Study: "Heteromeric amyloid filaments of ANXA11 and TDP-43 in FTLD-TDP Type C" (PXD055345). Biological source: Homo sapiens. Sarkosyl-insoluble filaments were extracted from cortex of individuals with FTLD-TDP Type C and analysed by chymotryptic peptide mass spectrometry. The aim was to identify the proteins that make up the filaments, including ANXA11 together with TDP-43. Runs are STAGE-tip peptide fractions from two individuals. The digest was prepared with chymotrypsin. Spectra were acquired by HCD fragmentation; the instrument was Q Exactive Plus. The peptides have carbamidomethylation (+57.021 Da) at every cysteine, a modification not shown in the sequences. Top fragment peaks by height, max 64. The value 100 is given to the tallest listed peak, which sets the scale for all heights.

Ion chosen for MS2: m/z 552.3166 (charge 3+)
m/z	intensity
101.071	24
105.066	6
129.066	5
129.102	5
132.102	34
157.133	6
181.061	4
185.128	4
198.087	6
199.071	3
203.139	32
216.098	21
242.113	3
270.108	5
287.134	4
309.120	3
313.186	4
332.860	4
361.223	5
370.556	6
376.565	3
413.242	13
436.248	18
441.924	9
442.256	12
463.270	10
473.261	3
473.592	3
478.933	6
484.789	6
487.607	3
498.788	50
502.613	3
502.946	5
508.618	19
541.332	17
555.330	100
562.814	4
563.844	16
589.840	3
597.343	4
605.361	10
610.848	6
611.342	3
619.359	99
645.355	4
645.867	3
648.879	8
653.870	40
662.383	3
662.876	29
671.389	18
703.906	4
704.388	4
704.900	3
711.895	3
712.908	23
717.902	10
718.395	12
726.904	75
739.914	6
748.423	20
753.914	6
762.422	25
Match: NRRKAAVEALQSQAL, almost certain, 99%
Mods: none | Elemental formula: C69H123N25O22 | Monoisotopic mass: 1653.9275 Da | Share of listed intensity explained: 67% | Backbone bonds with an ion: 7 of 14 | From protein: Septin-8 (SEPTIN8, Q92599) | Observed mass: 1653.928 Da
Peak identities:
101.071	24	imm. Q
105.066	6	unassigned
129.066	5	unassigned
129.102	5	unassigned
132.102	34	y1+
157.133	6	unassigned
181.061	4	unassigned
185.128	4	y2-H2O+
198.087	6	internal QS-H2O
199.071	3	unassigned
203.139	32	y2+
216.098	21	internal QS
242.113	3	unassigned
270.108	5	unassigned
287.134	4	internal SQA
309.120	3	unassigned
313.186	4	y3-H2O+
332.860	4	unassigned
361.223	5	unassigned
370.556	6	unassigned
376.565	3	unassigned
413.242	13	internal VEAL
436.248	18	unassigned
441.924	9	unassigned
442.256	12	unassigned
463.270	10	b8++
473.261	3	unassigned
473.592	3	unassigned
478.933	6	unassigned
484.789	6	unassigned
487.607	3	unassigned
498.788	50	b9++
502.613	3	unassigned
502.946	5	unassigned
508.618	19	unassigned
541.332	17	unassigned
555.330	100	b10++
562.814	4	unassigned
563.844	16	unassigned
589.840	3	unassigned
597.343	4	unassigned
605.361	10	unassigned
610.848	6	b11-NH3++
611.342	3	unassigned
619.359	99	b11++
645.355	4	unassigned
645.867	3	unassigned
648.879	8	unassigned
653.870	40	b12-H2O++
662.383	3	unassigned
662.876	29	b12++
671.389	18	unassigned
703.906	4	unassigned
704.388	4	unassigned
704.900	3	unassigned
711.895	3	unassigned
712.908	23	unassigned
717.902	10	b13-H2O++
718.395	12	b13-NH3++
726.904	75	b13++
739.914	6	unassigned
748.423	20	unassigned
753.914	6	b14-NH3++
762.422	25	b14++